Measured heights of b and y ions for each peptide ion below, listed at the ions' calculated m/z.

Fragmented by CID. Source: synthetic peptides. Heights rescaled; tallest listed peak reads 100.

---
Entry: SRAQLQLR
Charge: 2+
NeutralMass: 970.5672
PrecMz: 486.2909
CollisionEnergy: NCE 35
MZ: [175.119,222.122,244.140,265.176,278.664,288.203,315.178,329.206,342.693,364.724,399.235,416.262,442.775,443.236,529.346,556.320,657.404,684.379,728.441,797.463]
abundance: [30,1,20,1,3,16,8,7,9,2,10,24,13,26,49,18,34,53,100,54]
label: ["y1","b4++","b2","y4++","b5++","y2","b3","y5++","b6++","y6++","b7++","y3","y7++","b4","y4","b5","y5","b6","y6","b7"]

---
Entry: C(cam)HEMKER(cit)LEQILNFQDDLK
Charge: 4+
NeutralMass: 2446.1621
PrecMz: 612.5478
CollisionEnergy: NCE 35
MZ: [260.197,375.224,383.193,440.214,448.201,485.895,486.705,490.251,496.756,523.590,544.958,561.604,618.309,671.798,686.275,728.340,729.998,765.378,767.693,784.882,841.903,879.421,881.455,915.437,992.505,1094.494]
abundance: [4,1,5,7,4,8,3,7,7,34,2,7,3,34,1,100,3,14,3,20,15,41,5,2,3,2]
label: ["y2","y3","y6++","y7++","b10+++","b11+++","b7++","y4","y8++","b12+++","y13+++","b13+++","y5","b10++","b5","b11++","b17+++","y6","b18+++","b12++","b13++","y7","y14++","b14++","y8","b17++"]

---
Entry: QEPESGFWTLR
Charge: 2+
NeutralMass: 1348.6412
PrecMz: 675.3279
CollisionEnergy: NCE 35
MZ: [258.108,288.203,389.251,390.214,546.777,571.236,575.330,611.299,628.257,722.398,775.326,779.420,866.452,961.405,995.495,1092.547,1175.537]
abundance: [15,6,20,2,100,1,31,15,2,8,2,17,19,3,4,66,1]
label: ["b2","y2","y3","y6++","y9++","b5","y4","y10++","b6","y5","b7","y6","y7","b8","y8","y9","b10"]

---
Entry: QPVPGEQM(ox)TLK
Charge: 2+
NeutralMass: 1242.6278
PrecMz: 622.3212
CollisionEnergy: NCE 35
MZ: [325.187,460.231,508.280,509.766,558.292,608.304,636.339,765.381,822.403,919.455]
abundance: [2,100,1,5,3,11,4,1,2,9]
label: ["b3","y8++","y4","y9++","y10++","b6","y5","y6","y7","y8"]

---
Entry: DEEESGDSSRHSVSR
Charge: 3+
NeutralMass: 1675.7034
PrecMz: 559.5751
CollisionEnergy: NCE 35
MZ: [181.113,245.077,361.219,371.209,374.119,414.725,448.251,458.241,503.162,515.755,544.266,546.707,585.310,587.782,590.194,615.237,647.216,652.303,708.287,716.824,751.803,762.242,1092.408]
abundance: [4,16,2,2,8,2,4,14,5,18,15,4,2,37,3,3,7,53,14,100,3,2,1]
label: ["y3++","b2","y3","y6++","b3","y7++","y4","y8++","b4","y9++","y10++","b10++","y5","y11++","b5","b11++","b6","y12++","b13++","y13++","b14++","b7","b10"]